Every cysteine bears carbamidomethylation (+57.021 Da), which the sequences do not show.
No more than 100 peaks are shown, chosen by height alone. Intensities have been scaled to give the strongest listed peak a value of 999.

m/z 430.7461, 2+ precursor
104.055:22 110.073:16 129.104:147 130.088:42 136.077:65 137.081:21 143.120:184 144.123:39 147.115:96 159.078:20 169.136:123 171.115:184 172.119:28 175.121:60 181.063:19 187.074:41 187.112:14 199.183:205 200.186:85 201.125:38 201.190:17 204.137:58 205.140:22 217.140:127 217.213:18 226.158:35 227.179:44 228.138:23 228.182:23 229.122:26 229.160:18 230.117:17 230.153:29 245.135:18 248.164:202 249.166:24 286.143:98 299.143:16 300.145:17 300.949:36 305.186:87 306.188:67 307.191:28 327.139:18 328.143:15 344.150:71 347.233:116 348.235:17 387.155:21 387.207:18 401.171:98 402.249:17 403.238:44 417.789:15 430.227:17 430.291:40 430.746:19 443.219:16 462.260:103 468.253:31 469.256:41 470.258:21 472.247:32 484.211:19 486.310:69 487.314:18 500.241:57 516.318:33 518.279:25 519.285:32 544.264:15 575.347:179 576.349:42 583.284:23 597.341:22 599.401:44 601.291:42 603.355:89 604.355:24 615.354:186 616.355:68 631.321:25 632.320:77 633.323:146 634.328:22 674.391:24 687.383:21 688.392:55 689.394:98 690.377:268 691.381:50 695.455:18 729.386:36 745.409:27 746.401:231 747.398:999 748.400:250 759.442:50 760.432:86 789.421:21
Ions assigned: 147.115: y1 | 248.164: y2 | 347.233: y3 | 462.260: y4 | 575.347: y5 | 690.377: y6 | 747.398: y7 | 171.115: b2 | 286.143: b3 | 129.104: y1-H2O | 130.088: y1-NH3 | 230.153: y2-H2O | 729.386: y7-H2O | 143.120: a2 | 430.746: prec++ | 201.125: int. VT | 229.122: int. DL | 344.150: int. DLD | 401.171: int. GDLD | 443.219: int. DLDV | 144.123: a2 M+1 | 172.119: b2 M+1 | 249.166: y2 M+1 | 348.235: y3 M+1 | 576.349: y5 M+1 | 691.381: y6 M+1 | 748.400: y7 M+1
Candidate: LGDLDVTK
Estimated confidence: very high, 99%
Close rivals: n/a
Molecular formula: C37H65N9O14; Calculated mass: 859.4651 Da; Error: +14.6 ppm; Intensity explained: 50%; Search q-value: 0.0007; Observed mass: 859.478 Da

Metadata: Digestion of the proteins employed trypsin. Tandem mass spectra were obtained on Q Exactive HF-X by means of HCD fragmentation.